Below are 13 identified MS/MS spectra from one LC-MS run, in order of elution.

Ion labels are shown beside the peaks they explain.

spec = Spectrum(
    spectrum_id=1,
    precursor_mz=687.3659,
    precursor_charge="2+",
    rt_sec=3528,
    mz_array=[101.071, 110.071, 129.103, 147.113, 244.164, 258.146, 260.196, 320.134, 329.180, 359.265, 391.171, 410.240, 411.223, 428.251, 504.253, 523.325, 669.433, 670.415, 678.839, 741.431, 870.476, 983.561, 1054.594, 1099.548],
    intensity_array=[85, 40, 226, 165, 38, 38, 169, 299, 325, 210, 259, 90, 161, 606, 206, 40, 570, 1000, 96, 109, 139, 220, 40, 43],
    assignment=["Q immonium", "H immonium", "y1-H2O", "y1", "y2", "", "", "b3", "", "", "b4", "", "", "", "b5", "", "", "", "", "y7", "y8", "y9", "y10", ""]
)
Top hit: [Gln->pyro-Glu]-QAHALEGQVGRPK
Est. probability: 99%

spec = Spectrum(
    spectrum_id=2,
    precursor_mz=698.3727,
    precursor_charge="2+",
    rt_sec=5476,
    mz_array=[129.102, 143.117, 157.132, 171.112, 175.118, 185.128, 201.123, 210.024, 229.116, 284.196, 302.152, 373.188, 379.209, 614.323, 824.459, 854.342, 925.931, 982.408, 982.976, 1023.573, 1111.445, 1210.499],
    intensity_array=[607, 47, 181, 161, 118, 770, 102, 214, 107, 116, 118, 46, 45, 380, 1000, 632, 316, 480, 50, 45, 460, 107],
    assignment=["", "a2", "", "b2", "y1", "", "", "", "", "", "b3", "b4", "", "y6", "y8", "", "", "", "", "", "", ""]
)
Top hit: AVMAAQPIPGPTSR
Est. probability: 90%

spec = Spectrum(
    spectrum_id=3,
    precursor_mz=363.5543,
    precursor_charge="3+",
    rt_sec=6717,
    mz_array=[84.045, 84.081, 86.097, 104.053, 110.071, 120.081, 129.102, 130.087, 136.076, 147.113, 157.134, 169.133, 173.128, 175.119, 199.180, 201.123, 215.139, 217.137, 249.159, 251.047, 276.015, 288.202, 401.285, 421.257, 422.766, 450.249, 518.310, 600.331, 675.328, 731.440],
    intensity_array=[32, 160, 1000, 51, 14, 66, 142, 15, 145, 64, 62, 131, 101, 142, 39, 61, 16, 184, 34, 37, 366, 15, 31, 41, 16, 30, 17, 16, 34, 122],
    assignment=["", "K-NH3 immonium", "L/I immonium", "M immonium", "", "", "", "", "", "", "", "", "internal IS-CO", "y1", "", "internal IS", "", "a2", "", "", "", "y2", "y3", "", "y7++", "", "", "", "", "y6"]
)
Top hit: LMISDKIIR
Est. probability: 98%

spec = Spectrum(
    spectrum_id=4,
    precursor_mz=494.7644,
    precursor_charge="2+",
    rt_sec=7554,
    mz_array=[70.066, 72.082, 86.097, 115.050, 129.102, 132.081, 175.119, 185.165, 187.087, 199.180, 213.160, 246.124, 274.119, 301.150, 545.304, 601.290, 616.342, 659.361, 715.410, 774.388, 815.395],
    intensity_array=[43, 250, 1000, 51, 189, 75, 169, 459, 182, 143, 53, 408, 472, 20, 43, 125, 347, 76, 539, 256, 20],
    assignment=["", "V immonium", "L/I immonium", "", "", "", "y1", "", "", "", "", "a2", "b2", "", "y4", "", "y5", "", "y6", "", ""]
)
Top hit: SWVAELQR
Est. probability: 98%

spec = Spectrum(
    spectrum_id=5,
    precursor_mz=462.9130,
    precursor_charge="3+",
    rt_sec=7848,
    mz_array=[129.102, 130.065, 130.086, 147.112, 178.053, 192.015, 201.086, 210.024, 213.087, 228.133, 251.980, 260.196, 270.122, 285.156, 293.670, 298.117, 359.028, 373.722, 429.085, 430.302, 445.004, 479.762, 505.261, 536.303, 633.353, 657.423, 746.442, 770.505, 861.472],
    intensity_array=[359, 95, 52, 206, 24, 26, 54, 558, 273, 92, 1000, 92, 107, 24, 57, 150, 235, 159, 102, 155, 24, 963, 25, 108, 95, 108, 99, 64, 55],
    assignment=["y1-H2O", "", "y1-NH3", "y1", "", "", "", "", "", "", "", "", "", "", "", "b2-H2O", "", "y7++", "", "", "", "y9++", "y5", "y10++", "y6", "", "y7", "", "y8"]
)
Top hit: EWLPDIKEAASK
Est. probability: 99%

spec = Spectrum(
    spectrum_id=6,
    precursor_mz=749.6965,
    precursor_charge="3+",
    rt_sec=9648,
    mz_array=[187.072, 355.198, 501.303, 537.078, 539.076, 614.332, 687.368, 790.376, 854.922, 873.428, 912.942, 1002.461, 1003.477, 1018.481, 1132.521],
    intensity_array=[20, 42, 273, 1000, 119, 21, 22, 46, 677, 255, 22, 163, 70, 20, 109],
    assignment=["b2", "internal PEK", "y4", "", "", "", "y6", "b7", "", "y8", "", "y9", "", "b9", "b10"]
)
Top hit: ADAEKQFLDNLEGEADPEKK
Est. probability: 90%

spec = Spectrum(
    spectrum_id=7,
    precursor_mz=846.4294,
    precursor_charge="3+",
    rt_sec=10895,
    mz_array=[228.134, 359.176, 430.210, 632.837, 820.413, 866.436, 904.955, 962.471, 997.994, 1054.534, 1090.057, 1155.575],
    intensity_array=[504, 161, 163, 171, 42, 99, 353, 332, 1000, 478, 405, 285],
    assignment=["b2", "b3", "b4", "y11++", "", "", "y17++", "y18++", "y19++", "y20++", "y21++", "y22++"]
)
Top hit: LNMAIADGSVSVDGREIYTAEGLR
Est. probability: 90%

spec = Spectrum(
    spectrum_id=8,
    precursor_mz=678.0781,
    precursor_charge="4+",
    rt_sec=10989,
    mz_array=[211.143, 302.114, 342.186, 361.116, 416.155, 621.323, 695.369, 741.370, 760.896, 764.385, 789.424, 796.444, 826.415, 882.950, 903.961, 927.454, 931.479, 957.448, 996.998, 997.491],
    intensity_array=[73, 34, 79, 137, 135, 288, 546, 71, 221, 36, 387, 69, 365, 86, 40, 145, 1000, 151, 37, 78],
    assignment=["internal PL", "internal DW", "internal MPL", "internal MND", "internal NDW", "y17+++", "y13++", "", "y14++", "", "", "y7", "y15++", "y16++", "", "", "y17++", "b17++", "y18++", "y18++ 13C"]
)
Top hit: AVMNDWMPLMMPGRPADQHIAATR
Est. probability: 90%

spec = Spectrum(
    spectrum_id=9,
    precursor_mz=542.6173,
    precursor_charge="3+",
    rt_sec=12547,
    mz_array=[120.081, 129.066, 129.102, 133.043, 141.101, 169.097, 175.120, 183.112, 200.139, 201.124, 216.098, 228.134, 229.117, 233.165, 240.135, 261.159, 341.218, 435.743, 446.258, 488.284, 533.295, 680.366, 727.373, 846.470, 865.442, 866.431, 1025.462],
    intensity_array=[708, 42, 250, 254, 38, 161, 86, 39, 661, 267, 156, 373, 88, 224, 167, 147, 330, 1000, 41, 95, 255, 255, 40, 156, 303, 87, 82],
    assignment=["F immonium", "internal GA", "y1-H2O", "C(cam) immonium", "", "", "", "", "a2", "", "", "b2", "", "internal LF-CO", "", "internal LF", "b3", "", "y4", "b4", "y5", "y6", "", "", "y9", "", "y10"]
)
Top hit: NILFIC[Carbamidomethyl]GGAFSGLEK
Est. probability: 99%

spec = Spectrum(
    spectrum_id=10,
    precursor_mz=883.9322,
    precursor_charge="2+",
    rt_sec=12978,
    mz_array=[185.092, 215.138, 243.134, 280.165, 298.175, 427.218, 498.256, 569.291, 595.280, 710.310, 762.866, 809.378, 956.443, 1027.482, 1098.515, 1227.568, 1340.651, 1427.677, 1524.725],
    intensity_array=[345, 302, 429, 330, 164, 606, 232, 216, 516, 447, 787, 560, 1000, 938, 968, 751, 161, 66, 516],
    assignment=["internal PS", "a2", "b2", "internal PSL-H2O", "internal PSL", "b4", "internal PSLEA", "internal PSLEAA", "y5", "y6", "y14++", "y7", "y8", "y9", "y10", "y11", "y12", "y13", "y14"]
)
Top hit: IEPSLEAAFVDFGSER
Est. probability: 99%

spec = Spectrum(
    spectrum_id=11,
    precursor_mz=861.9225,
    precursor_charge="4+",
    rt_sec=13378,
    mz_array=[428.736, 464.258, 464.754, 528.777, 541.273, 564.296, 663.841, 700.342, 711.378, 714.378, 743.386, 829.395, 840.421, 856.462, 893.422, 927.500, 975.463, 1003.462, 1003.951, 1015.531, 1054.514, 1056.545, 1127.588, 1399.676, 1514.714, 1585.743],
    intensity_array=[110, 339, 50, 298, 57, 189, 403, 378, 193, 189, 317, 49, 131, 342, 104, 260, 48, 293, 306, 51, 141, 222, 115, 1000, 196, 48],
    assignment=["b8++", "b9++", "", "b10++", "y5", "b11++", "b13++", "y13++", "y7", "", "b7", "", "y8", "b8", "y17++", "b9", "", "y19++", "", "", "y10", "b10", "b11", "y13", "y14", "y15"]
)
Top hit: GRAFPDVLAEAQALGYAEADPTFDVEGIDAAHK
Est. probability: 90%

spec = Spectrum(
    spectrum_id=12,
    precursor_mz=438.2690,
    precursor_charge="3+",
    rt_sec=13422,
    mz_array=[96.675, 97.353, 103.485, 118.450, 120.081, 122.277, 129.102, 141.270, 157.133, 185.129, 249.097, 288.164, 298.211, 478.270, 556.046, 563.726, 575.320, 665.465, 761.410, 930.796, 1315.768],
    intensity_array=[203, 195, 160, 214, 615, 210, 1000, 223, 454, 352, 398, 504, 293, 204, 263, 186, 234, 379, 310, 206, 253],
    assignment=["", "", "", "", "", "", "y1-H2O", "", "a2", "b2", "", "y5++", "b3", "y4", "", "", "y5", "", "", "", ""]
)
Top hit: IALILDVPSMLK
Est. probability: 90%

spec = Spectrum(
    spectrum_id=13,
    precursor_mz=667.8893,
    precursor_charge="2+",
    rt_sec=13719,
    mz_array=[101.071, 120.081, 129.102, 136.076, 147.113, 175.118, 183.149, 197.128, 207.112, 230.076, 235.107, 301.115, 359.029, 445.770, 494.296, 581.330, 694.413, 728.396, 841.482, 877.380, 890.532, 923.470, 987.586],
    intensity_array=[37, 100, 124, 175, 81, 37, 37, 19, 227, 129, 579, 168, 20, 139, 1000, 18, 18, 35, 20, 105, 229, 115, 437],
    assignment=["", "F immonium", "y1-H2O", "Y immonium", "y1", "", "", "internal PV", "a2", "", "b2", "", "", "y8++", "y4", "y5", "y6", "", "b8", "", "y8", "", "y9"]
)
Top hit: YALPPVISSFIK
Est. probability: 99%

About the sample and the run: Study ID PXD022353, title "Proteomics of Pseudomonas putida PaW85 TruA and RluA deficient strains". Origin (species): Pseudomonas putida KT2440. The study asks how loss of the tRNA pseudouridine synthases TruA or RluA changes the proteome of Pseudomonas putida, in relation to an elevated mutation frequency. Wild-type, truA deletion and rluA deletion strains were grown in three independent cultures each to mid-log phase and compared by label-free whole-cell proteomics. Experimental condition: strain: PaW85 (KT2440 isogenic); material: whole cells; genotype: wild type; medium: M9 glucose + casamino acids; time: mid-log phase. The protein sample was treated with trypsin for digestion. The peptides were measured on LTQ Orbitrap XL.